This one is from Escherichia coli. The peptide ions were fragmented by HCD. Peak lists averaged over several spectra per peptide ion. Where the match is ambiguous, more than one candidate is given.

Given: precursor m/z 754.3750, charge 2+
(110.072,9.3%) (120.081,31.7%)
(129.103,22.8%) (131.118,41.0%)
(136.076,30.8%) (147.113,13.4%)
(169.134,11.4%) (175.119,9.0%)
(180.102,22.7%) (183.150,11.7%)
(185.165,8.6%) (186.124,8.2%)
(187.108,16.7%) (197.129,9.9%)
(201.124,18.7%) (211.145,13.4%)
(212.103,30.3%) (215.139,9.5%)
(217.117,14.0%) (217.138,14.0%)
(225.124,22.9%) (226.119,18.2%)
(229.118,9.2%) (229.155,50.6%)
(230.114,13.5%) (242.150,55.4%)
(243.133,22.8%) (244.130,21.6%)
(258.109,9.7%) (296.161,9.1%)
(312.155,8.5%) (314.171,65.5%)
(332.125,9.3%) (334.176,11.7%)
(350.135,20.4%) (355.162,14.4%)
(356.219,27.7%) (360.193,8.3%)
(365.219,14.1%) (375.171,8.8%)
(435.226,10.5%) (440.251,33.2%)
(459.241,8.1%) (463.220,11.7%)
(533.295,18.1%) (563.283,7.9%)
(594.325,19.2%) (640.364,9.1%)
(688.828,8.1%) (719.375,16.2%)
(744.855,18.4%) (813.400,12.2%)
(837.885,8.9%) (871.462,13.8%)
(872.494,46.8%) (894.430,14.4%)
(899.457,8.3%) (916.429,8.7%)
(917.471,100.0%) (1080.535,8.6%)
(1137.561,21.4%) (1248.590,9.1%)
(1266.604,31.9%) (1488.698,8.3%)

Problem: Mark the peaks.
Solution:
147.11	y1 +K
533.30	y5
719.38	y6 +W
360.19	y6(2+)
917.47	y8 +PT
459.24	y8(2+)
1080.54	y9 +Y
1137.56	y10 +G
1266.60	y11 +E
242.15	b2 +LQ
129.10	y1-H2O
899.46	y8-H2O
1248.59	y11-H2O
688.83	y12-H2O(2+)
225.12	b2-NH3
332.13	int(EGY-H2O)
350.14	int(EGY)
136.08	immonium Y

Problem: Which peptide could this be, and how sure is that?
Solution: LQEGYPTWGSLEK (0.99)

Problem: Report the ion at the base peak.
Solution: m/z 917.471: y8, the last 8 residues (PTWGSLEK), charge 1+.

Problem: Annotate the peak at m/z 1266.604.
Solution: Ion: y11. m/z: 1266.604. Corresponds to the last 11 residues (EGYPTWGSLEK), charge 1+.

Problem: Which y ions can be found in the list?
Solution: y1, y5, y6, y8, y9, y10 and y11.

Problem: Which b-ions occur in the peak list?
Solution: b2.